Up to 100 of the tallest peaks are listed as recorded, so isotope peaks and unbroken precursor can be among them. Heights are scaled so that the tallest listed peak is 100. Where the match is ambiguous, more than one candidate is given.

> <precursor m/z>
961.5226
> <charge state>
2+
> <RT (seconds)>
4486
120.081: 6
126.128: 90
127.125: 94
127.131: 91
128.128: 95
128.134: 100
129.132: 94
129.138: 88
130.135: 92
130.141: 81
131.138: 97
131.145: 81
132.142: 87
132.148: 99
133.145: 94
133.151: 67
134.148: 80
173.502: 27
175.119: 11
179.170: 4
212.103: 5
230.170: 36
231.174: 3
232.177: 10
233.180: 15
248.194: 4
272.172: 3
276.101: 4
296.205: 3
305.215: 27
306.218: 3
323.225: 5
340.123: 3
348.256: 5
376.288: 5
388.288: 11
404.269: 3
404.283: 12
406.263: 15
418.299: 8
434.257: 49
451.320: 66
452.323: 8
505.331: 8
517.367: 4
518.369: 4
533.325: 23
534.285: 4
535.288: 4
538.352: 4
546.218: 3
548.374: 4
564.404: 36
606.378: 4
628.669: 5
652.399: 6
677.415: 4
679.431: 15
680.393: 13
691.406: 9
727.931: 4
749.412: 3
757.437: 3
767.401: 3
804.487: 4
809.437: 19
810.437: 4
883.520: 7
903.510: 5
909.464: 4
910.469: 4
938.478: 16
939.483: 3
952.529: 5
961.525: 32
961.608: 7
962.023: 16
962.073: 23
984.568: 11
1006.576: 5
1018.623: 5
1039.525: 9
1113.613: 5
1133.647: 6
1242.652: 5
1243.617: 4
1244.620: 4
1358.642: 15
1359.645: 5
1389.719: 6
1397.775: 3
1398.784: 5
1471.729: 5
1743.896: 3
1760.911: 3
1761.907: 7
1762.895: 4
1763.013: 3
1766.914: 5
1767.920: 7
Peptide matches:
- [TMTpro]-EVFEETGFDIK[TMTpro] | 0.99
Calculated monoisotopic mass: 1921.0330 Da | Error: -1.2 ppm | Cleavages seen: 9 of 10 | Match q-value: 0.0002 | Residues the ladder does not order: G7-F8
Explained peaks:
120.08 → Imm-F
126.13 → reporter ion
127.13 → reporter ion
127.13 → reporter ion
128.13 → reporter ion
128.13 → reporter ion
129.13 → reporter ion
129.14 → reporter ion
130.14 → reporter ion
130.14 → reporter ion
131.14 → reporter ion
131.15 → reporter ion
132.14 → reporter ion
132.15 → reporter ion
133.15 → reporter ion
133.15 → reporter ion
134.15 → reporter ion
305.22 → intact tag
306.22 → intact tag+i
406.26 → a1
434.26 → b1
451.32 → y1
452.32 → y1+i
505.33 → a2
533.33 → b2
564.40 → y2
652.40 → a3
679.43 → y3
680.39 → b3
809.44 → b4
810.44 → b4+i
883.52 → y5
938.48 → b5
939.48 → b5+i
961.53 → p^2
962.02 → p^2+i
984.57 → y6
1039.53 → b6
1113.61 → y7
1242.65 → y8
1243.62 → b8
1244.62 → b8+i
1358.64 → b9
1359.65 → b9+i
1389.72 → y9
1471.73 → b10

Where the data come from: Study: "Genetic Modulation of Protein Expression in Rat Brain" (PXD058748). The sample originates from Rattus norvegicus. Experimental condition: material: whole brain. Enzyme: trypsin. Instrument used: Orbitrap Fusion. Fragmentation used: HCD.